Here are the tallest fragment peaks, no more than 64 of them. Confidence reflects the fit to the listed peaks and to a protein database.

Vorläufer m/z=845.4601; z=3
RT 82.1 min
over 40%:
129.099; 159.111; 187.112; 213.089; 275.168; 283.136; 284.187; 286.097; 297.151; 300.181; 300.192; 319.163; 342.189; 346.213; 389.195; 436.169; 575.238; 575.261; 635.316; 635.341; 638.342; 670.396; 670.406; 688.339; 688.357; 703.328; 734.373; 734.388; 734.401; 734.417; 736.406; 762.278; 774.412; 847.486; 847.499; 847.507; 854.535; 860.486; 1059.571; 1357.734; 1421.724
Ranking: {"SVLVSESLGLKPYENAIVAAM[Oxidation]AAGK": "probable, 90%"}
Chemical formula: C112H188N28O36S | Share of listed intensity explained: 23% | Bonds covered: 7 of 24 | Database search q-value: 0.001 | Protein match: Uncharacterized protein (CHLRE_14g630847v5, A8IUU3) | Protein positions: 89-113 | Organism: Chlamydomonas reinhardtii | Measured neutral mass: 2533.358 Da
Fragment annotation: 159.111 a_2; 275.168 y_3; 300.192 b_3; 346.213 y_4; 635.316 y_7; 734.388 y_8; 847.486 y_9; 1421.724 y_14

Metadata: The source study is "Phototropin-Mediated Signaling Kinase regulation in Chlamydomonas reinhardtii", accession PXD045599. Material from Chlamydomonas reinhardtii was analysed. Proteins were cut into peptides with trypsin. Acquisition was done on TripleTOF 5600.